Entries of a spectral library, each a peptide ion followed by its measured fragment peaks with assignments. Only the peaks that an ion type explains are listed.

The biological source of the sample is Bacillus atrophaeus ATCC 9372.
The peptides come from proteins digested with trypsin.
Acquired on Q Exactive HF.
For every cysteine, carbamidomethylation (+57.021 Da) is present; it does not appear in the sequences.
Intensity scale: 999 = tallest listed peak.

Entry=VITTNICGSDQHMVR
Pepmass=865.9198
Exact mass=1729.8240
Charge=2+
m/z  int  annotation
175.120  96  y1+
185.092  70  int. TT-H2O
185.165  299  a2+
203.102  47  int. TT
213.159  230  b2+
215.139  27  int. IT
216.098  52  int. TN
274.187  84  y2+
296.196  38  b3-H2O+
299.135  44  int. TTN-H2O
314.207  105  b3+
317.145  115  int. TTN
329.181  47  int. TNI
397.242  72  b4-H2O+
405.228  88  y3+
430.229  102  int. ITTN
511.287  57  b5-H2O+
512.271  84  b5-NH3+
529.297  74  b5+
542.286  121  y4+
545.231  60  y9++
601.776  50  y10++
624.368  27  b6-H2O+
625.360  26  b6-NH3+
642.379  71  b6+
658.794  65  y11++
670.344  234  y5+
700.802  30  y12-NH3++
709.315  68  y12++
750.835  24  y13-H2O++
751.330  61  y13-NH3++
759.845  195  y13++
785.373  91  y6+
807.864  21  y14-NH3++
857.408  53  parent-NH3++
872.400  84  y7+
911.418  20  y8-H2O+
929.424  444  y8+
1071.434  50  y9-H2O+
1072.430  109  y9-NH3+
1089.454  999  y9+
1185.509  25  y10-NH3+
1202.537  259  y10+
1299.551  44  y11-NH3+
1316.580  247  y11+
1417.634  146  y12+
1457.647  32  b13+
1501.637  26  y13-NH3+
1518.685  176  y13+
How sure: 0.99

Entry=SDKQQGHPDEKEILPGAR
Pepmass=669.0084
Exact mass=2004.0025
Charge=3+
m/z  int  annotation
175.119  453  y1+
313.151  216  b3-H2O+
400.228  997  y4+
441.209  260  b4-H2O+
442.278  201  y8++
459.212  234  b4+
506.789  440  y9++
513.313  739  y5+
612.834  999  y11++
626.396  864  y6+
663.336  449  parent-NH3+++
709.870  431  y13++
755.449  951  y7+
764.332  327  b7-NH3+
765.392  501  y14-NH3++
781.354  938  b7+
829.419  944  y15-NH3++
837.928  469  y15++
993.428  305  b9+
1012.594  357  y9+
1224.651  488  y11+
How sure: 0.99

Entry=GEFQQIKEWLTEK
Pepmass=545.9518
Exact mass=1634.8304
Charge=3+
m/z  int  annotation
120.081  999  F immonium
129.102  599  y1-H2O+
130.086  153  y1-NH3+
147.113  356  y1+
159.077  768  a2+
159.090  103  W immonium
187.071  420  b2+
258.143  158  y2-H2O+
276.132  273  int. FQ
377.205  372  y3+
404.191  263  int. FQQ
467.254  72  y7++
490.285  201  y4+
578.818  198  y9-H2O++
579.314  259  y9-NH3++
642.846  200  y10-H2O++
643.349  364  y10-NH3++
651.844  112  y10++
676.362  239  y5+
725.392  411  y11++
725.889  474  y11++ iso1
805.410  367  y6+
933.492  289  y7+
1046.587  105  y8+
1047.585  115  y8+ iso1
1174.628  125  y9+
How sure: 0.99

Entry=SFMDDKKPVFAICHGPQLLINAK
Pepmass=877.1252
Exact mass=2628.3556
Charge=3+
m/z  int  annotation
197.127  67  int. PV
200.139  58  y2-H2O+
207.112  835  a2+
218.149  320  y2+
226.118  114  int. PQ
228.134  60  int. IN
235.107  555  b2+
244.128  109  int. DK
257.198  82  int. KK
298.096  81  int. CH
315.166  189  y3-NH3+
332.192  511  y3+
344.196  59  int. PVF
359.155  73  int. DDK
362.101  242  int. MDD
366.148  89  b3+
415.234  114  int. PVFA
445.275  283  y4+
481.178  88  b4+
490.195  58  int. MDDK
545.822  233  y10++
558.360  145  y5+
596.204  127  b5+
625.836  113  y11++
671.439  85  y6+
724.293  67  b6+
791.433  116  y14++
799.092  99  y21+++
799.424  181  y21+++ iso1
834.378  86  b7-H2O+
838.897  170  b14++
852.382  267  b7+
867.411  118  b15++
871.450  117  parent-NH3+++
871.788  209  parent-NH3+++ iso1
889.491  604  y16++
896.554  382  y8+
953.570  999  y9+
979.972  113  b17++
980.466  150  b17++ iso1
1017.579  154  y18++
1036.508  188  b18++
1048.502  61  b9+
1075.095  82  y19++
1090.630  336  y10+
1093.054  201  b19++
1093.551  335  b19++ iso1
1132.613  130  y20++
1149.583  149  b20++
1198.116  76  y21++
1206.610  78  b21++
1207.104  131  b21++ iso1
1242.120  76  b22++
1250.663  275  y11+
1363.730  105  y12+
1379.698  72  b12+
1539.735  74  b13+
1676.780  62  b14+
1777.967  58  y16+
How sure: 0.99